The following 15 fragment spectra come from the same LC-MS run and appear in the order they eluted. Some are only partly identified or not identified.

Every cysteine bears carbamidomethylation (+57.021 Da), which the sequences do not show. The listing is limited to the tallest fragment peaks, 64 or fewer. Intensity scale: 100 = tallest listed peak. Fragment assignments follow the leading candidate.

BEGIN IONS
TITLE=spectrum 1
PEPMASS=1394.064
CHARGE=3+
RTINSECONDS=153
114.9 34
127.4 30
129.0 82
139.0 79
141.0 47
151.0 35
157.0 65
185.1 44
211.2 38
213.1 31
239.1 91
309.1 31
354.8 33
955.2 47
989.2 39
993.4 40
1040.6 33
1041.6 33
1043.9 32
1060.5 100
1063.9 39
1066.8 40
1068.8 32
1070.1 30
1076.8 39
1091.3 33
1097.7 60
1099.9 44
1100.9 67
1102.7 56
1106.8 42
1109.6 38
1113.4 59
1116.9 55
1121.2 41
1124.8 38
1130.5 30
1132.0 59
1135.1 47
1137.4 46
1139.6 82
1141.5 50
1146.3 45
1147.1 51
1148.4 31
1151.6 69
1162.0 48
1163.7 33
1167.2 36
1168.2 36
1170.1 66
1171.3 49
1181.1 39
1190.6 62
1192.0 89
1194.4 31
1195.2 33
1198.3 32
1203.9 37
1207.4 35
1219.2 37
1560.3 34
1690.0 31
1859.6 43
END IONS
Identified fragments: no assignments
Proposed sequence: no confident match

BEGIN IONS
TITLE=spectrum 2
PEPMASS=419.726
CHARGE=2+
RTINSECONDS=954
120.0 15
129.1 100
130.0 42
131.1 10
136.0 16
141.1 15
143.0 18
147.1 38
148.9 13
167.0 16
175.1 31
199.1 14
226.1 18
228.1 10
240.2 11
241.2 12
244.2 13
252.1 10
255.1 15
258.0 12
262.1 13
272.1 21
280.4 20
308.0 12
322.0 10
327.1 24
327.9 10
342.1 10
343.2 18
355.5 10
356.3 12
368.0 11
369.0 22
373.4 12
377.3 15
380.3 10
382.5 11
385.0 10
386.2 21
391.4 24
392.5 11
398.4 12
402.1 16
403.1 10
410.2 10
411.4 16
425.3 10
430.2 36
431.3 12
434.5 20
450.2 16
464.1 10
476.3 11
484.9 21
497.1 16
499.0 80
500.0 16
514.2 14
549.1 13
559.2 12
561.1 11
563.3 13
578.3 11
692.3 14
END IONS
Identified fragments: no assignments
Proposed sequence: no peptide assigned

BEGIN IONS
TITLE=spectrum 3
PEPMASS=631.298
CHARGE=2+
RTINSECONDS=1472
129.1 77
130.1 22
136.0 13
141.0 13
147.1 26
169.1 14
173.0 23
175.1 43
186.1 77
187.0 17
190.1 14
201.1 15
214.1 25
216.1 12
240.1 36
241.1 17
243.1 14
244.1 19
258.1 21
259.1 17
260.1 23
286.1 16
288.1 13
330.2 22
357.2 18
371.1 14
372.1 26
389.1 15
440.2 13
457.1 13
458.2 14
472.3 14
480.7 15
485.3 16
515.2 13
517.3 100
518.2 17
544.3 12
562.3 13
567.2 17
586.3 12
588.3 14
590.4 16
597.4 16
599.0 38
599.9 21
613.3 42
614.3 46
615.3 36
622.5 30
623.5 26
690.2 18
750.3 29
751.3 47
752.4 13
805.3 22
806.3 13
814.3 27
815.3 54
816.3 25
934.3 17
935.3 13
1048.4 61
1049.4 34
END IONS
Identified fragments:
147.1: y1+
260.1: y2+
389.1: y3+
805.3: y7+
934.3: y8+
1048.4: y9+
214.1: b2+
457.1: b4+
129.1: y1-H2O+
243.1: y2-NH3+
371.1: y3-H2O+
372.1: y3-NH3+
440.2: b4-NH3+
186.1: a2+
622.5: parent-H2O++
806.3: y7+ 13C
935.3: y8+ 13C
1049.4: y9+ 13C
Proposed sequence: NVNEGTEEEIK, probability 90%
Modifications: none | Calculated monoisotopic mass: 1260.5834 Da

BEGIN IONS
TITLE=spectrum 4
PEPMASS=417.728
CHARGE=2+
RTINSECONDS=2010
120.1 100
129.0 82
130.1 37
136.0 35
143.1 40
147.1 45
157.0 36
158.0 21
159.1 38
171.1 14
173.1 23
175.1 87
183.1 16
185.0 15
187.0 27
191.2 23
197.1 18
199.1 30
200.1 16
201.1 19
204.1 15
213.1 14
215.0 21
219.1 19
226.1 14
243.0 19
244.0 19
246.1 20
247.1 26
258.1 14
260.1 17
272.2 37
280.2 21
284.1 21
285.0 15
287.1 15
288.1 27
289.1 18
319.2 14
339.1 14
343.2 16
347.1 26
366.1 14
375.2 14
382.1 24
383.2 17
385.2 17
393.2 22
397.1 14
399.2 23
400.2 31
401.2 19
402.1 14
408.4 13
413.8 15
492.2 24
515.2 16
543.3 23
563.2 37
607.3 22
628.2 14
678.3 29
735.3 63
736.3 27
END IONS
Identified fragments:
175.1: y1+
246.1: y2+
393.2: y3+
492.2: y4+
563.2: y5+
678.3: y6+
735.3: y7+
157.0: b2+
272.2: b3+
343.2: b4+
129.0: a2+
120.1: imm. F
736.3: y7+ 13C
Proposed sequence: VGDAVFAR, probability 98%
Modifications: none | Calculated monoisotopic mass: 833.4396 Da | Taxon: Exaiptasia diaphana

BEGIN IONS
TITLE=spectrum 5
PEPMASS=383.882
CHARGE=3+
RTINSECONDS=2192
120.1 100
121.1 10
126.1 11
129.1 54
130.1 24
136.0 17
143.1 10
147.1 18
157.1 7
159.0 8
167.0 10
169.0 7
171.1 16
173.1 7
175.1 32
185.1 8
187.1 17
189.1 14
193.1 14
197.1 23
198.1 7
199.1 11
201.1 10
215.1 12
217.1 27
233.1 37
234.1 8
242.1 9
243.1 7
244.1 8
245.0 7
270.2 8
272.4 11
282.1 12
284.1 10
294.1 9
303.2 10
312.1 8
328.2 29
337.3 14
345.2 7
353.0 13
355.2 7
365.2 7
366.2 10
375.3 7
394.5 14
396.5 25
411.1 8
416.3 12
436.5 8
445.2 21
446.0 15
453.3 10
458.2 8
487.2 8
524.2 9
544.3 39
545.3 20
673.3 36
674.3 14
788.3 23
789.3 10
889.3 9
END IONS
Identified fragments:
175.1: y1+
303.2: y2+
416.3: y3+
487.2: y4+
544.3: y5+
673.3: y6+
337.3: y6++
788.3: y7+
889.3: y8+
445.2: y8++
157.1: y1-H2O+
233.1: a2+
120.1: imm. F
674.3: y6+ 13C
789.3: y7+ 13C
Proposed sequence: FITDEGALKR, probability 99%
Modifications: none | Calculated monoisotopic mass: 1148.6190 Da | Taxon: Exaiptasia diaphana

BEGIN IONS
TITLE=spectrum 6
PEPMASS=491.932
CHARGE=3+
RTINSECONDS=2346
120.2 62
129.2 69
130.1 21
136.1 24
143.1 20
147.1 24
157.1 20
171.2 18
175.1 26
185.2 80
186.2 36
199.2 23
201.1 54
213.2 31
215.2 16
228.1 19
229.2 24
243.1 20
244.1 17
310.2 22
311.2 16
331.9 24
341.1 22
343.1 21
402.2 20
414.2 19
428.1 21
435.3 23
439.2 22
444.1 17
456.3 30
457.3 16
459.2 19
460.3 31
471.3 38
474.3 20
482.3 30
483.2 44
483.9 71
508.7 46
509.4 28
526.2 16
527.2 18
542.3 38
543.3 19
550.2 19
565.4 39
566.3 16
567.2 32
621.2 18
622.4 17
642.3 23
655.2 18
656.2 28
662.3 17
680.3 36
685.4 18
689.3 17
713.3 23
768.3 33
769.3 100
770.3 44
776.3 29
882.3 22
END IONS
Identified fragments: no assignments
Proposed sequence: no peptide assigned

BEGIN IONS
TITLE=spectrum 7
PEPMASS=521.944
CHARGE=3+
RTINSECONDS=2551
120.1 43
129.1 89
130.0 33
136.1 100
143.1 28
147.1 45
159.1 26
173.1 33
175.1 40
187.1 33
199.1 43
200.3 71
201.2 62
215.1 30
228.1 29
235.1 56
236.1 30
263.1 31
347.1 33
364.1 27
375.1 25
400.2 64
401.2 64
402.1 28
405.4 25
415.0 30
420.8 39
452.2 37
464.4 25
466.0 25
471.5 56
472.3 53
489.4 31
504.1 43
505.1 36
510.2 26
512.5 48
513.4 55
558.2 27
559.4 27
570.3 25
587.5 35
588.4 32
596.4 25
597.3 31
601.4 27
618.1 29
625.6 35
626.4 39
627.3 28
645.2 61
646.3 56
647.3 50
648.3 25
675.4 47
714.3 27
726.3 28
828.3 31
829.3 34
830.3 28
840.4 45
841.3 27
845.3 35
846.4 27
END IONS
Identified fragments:
147.1: y1+
558.2: y4+
840.4: y7+
420.8: y7++
489.4: y8++
675.4: y12++
726.3: y13++
215.1: b2+
587.5: b6+
504.1: b10++
129.1: y1-H2O+
187.1: a2+
559.4: a6+
120.1: imm. F
136.1: imm. Y
841.3: y7+ 13C
Proposed sequence: LTVTATHANPTFYK, probability 80%; or another sequence or form, probability 20%

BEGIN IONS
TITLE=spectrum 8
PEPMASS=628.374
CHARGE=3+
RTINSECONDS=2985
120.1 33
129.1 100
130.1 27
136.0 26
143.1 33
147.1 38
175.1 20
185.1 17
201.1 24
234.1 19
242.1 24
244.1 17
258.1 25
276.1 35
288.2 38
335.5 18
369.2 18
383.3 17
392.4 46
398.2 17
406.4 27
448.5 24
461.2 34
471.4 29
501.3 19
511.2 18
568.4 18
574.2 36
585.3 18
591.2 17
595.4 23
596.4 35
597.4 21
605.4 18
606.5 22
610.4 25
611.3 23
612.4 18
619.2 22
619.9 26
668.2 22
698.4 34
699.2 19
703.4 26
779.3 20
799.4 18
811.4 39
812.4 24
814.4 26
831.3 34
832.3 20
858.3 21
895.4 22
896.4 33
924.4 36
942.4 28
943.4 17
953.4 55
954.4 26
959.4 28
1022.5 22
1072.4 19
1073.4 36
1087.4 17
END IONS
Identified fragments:
147.1: y1+
461.2: y4+
574.2: y5+
703.4: y6+
831.3: y7+
959.4: y8+
1072.4: y9+
242.1: b2+
698.4: b6+
811.4: b7+
406.4: b7++
924.4: b8+
129.1: y1-H2O+
814.4: y7-NH3+
942.4: y8-NH3+
699.2: b6+ 13C
832.3: y7+ 13C
943.4: y8-NH3+ 13C
Proposed sequence: LKKDNVILQQEISNLK, probability 98%
Modifications: none | Calculated monoisotopic mass: 1882.0888 Da

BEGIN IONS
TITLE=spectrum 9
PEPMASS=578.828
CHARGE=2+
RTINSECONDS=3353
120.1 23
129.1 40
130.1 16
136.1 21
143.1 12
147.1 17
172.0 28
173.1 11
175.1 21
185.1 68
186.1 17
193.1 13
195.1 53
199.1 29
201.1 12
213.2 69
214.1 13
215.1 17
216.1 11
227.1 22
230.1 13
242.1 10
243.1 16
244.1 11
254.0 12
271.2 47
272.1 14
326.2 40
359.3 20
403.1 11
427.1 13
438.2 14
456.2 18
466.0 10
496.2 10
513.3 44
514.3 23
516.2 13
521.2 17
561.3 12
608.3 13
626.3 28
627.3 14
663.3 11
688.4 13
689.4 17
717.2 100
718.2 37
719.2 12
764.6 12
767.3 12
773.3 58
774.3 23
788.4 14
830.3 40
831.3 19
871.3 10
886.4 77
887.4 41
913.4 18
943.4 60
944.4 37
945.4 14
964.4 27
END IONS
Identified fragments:
175.1: y1+
272.1: y2+
359.3: y3+
456.2: y4+
513.3: y5+
626.3: y6+
773.3: y7+
886.4: y8+
172.0: b2+
271.2: b3+
438.2: y4-H2O+
496.2: y5-NH3+
608.3: y6-H2O+
254.0: b3-NH3+
243.1: a3+
120.1: imm. F
774.3: y7+ 13C
887.4: y8+ 13C
Proposed sequence: NGVIFIGPSPR, probability 99%
Modifications: none | Calculated monoisotopic mass: 1155.6400 Da | Taxon: Exaiptasia diaphana

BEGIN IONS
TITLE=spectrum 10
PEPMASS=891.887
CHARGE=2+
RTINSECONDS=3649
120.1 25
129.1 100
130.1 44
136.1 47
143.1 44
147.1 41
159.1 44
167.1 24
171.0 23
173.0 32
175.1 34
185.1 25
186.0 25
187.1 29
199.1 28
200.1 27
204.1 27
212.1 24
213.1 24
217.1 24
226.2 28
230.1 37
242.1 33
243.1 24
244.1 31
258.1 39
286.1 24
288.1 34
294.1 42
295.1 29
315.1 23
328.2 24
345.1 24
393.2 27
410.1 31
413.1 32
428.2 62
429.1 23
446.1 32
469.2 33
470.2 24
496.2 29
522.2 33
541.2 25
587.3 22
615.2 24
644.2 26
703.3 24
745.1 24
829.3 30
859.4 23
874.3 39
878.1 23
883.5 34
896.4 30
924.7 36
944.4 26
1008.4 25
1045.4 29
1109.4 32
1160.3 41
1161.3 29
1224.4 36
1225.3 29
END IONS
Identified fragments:
147.1: y1+
294.1: y2+
393.2: y3+
522.2: y4+
1008.4: y8+
1109.4: y9+
1224.4: y10+
173.0: b2+
288.1: b3+
345.1: b4+
446.1: b5+
129.1: y1-H2O+
428.2: b5-H2O+
541.2: b6-H2O+
429.1: b5-H2O+ 13C
1225.3: y10+ 13C
Proposed sequence: DGDGTIDTDELEEVM(+15.99)K, probability 99%
Modifications: oxidation on M15 | Calculated monoisotopic mass: 1781.7513 Da | Taxon: Exaiptasia diaphana

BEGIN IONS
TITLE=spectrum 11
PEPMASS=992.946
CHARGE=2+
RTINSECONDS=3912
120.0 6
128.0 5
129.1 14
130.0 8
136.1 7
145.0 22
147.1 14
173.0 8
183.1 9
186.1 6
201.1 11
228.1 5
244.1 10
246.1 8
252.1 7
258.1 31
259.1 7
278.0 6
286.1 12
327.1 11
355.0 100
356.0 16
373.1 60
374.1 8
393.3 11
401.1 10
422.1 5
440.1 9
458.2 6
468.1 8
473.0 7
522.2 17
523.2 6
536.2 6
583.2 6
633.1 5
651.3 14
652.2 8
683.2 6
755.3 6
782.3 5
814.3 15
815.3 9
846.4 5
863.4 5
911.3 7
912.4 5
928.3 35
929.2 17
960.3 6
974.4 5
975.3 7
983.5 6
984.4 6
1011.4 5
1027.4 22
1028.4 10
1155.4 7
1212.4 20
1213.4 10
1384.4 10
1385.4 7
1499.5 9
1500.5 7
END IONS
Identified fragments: no assignments
Proposed sequence: unidentified

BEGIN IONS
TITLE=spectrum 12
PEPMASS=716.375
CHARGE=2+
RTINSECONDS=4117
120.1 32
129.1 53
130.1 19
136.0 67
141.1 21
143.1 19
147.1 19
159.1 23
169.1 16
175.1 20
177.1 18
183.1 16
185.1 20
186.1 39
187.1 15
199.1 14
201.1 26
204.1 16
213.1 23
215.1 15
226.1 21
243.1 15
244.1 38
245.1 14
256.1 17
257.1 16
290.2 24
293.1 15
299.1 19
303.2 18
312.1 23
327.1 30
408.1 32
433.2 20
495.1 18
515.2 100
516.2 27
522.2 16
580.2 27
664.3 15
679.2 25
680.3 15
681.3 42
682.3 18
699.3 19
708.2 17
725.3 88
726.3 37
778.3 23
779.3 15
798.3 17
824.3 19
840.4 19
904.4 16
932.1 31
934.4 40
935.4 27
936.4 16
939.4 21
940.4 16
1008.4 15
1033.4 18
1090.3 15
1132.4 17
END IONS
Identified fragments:
147.1: y1+
204.1: y2+
303.2: y3+
515.2: y5+
725.3: y7+
824.3: y8+
939.4: y9+
201.1: b2+
129.1: y1-H2O+
186.1: y2-H2O+
183.1: b2-H2O+
580.2: a5+
136.0: imm. Y
516.2: y5+ 13C
726.3: y7+ 13C
Proposed sequence: LSYEDVPIPDVGK, probability 95%
Modifications: none | Calculated monoisotopic mass: 1430.7293 Da | Taxon: Exaiptasia diaphana

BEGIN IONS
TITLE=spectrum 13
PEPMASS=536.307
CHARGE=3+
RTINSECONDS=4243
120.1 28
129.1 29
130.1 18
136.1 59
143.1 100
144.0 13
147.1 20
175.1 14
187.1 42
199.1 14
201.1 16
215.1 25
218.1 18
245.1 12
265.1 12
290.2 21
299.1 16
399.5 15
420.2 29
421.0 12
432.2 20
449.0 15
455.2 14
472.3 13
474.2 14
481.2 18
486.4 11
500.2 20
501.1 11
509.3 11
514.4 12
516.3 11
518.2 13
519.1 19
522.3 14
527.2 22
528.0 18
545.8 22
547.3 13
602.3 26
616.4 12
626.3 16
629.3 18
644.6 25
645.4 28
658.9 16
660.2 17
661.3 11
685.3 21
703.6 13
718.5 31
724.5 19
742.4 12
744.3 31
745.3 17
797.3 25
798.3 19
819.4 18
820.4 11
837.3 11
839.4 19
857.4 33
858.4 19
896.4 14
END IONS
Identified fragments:
175.1: y1+
432.2: y4+
685.3: y7+
839.4: y9+
420.2: y9++
896.4: y10+
449.0: y10++
527.2: b4+
215.1: y2-NH3+
509.3: b4-H2O+
Proposed sequence: ERLQALGGPGVPSIGR, probability 55%; or another sequence or form, probability 45%

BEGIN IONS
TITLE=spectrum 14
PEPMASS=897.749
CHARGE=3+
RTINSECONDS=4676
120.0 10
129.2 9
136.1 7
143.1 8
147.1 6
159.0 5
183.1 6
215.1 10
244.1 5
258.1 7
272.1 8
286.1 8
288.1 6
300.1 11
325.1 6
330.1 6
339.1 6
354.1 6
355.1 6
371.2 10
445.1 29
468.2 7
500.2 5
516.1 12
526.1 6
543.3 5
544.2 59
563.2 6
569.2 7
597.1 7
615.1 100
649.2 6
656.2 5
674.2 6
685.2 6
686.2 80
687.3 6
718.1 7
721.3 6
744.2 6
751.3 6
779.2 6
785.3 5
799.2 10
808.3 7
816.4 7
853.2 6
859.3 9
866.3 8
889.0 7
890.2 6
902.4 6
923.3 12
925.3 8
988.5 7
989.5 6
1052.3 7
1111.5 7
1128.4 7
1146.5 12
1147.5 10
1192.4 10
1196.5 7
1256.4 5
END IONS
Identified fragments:
159.0: y3++
563.2: y5+
779.2: y7+
866.3: y8+
923.3: y9+
1052.3: y10+
1256.4: y12+
685.2: y13++
258.1: b3+
371.2: b4+
649.2: b6+
859.3: b8+
300.1: y3-NH3+
468.2: b5-H2O+
120.0: imm. F
136.1: imm. Y
Proposed sequence: EAGIDYPIQTFSIGM(+15.99)EGSTDVM(+15.99)AAR, probability 90%
Modifications: oxidation on M15 and oxidation on M22 | Calculated monoisotopic mass: 2690.2204 Da | Taxon: Exaiptasia diaphana

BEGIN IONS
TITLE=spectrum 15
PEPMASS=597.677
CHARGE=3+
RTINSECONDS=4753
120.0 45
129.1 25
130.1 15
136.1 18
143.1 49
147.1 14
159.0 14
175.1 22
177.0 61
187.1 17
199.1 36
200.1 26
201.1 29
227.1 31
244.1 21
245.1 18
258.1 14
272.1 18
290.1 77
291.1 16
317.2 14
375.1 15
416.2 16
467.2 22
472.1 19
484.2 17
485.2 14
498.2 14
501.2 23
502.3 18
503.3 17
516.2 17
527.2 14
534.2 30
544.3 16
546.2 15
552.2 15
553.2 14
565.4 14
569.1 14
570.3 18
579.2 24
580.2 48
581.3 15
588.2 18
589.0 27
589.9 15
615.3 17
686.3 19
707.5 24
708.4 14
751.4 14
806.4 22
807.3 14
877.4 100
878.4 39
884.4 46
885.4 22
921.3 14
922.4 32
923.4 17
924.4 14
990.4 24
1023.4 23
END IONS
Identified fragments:
175.1: y1+
201.1: y3++
615.3: y5+
686.3: y6+
884.4: y8+
516.2: y9++
227.1: b2+
589.0: b11++
484.2: y4-H2O+
199.1: a2+
885.4: y8+ 13C
Proposed sequence: ILTITAM(+15.99)M(+15.99)PTALTILR, probability 90%
Modifications: oxidation on M7 and oxidation on M8 | Calculated monoisotopic mass: 1790.0046 Da | Taxon: Exaiptasia diaphana

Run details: Sample origin: Exaiptasia diaphana. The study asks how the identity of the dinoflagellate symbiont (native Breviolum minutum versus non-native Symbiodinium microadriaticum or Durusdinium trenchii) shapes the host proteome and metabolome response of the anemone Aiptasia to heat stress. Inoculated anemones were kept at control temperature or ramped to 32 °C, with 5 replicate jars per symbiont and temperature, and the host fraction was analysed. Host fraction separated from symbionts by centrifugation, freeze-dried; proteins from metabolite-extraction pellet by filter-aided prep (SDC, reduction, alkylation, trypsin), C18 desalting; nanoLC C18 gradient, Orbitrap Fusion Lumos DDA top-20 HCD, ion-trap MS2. Conditions of this sample: material: host tissue fraction (symbionts removed). Digestion: trypsin. Fragment spectra were generated by HCD and measured on Orbitrap Fusion Lumos. Fragments were measured at unit resolution, so match them within 0.5 m/z.